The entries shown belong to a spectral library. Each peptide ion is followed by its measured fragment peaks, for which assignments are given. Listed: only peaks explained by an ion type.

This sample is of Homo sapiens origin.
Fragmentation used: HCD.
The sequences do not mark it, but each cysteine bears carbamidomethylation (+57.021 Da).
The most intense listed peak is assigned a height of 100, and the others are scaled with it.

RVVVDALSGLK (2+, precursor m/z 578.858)
129.103 42 y1-H2O
130.087 35 y1-NH3
147.113 57 y1
260.197 14 y2
317.219 28 y3
377.235 5 b7^2
404.252 33 y4
411.744 20 b8-H2O^2
440.256 4 b9-H2O^2
552.316 5 b5-NH3
569.342 65 b5
569.854 20 parent-H2O^2
588.372 35 y6
640.381 49 b6
703.399 4 y7
725.468 10 a7
753.470 23 b7
812.503 4 a8
840.496 24 b8
869.523 12 a9
880.491 4 b9-NH3
897.518 100 b9
982.603 41 y10-H2O
1000.607 8 y10
1010.603 55 b10
Posterior probability: 99%

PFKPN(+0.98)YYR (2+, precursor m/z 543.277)
120.081 9 Imm-F
136.076 5 Imm-Y
158.093 3 y1-NH3
175.120 20 y1
213.089 2 int PN(+0.98)
217.134 74 a2
226.156 6 int KP
245.129 22 b2
276.172 18 int FK
321.158 6 y2-NH3
338.182 2 y2
341.185 1 int KPN(+0.98)
373.227 5 b3
376.154 1 int PN(+0.98)Y
484.223 2 y3-NH3
501.248 87 y3
598.268 1 y4-H2O
599.253 6 y4-NH3
616.276 23 y4
713.330 100 y5
841.423 8 y6
988.495 8 y7
Posterior probability: 99%

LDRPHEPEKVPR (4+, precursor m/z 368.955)
110.071 8 Imm-H
136.590 6 y2^2
158.093 4 y1-NH3
175.119 44 y1
199.108 9 int EP-CO
209.092 4 int EP-H2O
227.103 14 int EP
254.161 7 y2-H2O
255.145 11 y2-NH3
272.135 4 int DR
272.172 100 y2
310.169 9 b5^2
337.187 4 int PEK-H2O
355.196 7 int PEK
363.218 19 y6^2
371.240 18 y3
374.690 13 b6^2
385.219 6 b3
418.736 5 y7-H2O^2
423.216 13 b7^2
453.908 16 y11^3
487.738 11 b8^2
499.334 16 y4
506.246 13 int DRPH
520.261 4 int RPHE
551.785 4 b9^2
619.330 17 b5
628.377 9 y5
720.379 9 a6
725.430 15 y6
748.373 24 b6
946.474 4 a8
974.469 8 b8
Posterior probability: 99%

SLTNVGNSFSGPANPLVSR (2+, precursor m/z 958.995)
173.129 18 a2
216.098 15 int TN
262.151 85 y2
361.219 23 y3
515.281 25 b5
571.356 59 y5
853.488 56 y8
910.511 100 y9
997.543 81 y10
1144.608 20 y11
1231.643 22 y12
1402.708 93 y14
Posterior probability: 99%

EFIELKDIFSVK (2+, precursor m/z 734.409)
120.081 74 Imm-F
129.102 67 y1-H2O
130.086 12 y1-NH3
147.113 54 y1
215.138 17 int IE-CO
229.118 13 int DI
243.134 46 int IE
249.122 54 a2
277.118 65 b2
333.212 15 y3
372.189 16 b3-H2O
390.202 24 b3
480.280 22 y4
501.235 14 b4-H2O
504.277 26 int KDIF
519.250 15 b4
530.807 13 y9-H2O^2
531.299 14 y9-NH3^2
593.365 19 y5
596.349 23 y10^2
596.856 26 y10^2 13C
669.890 23 y11^2
708.387 22 y6
725.404 73 parent-H2O^2
725.902 100 parent-NH3^2
836.484 61 y7
875.458 22 b7
949.570 75 y8
1078.609 42 y9
1191.686 19 y10
Posterior probability: 99%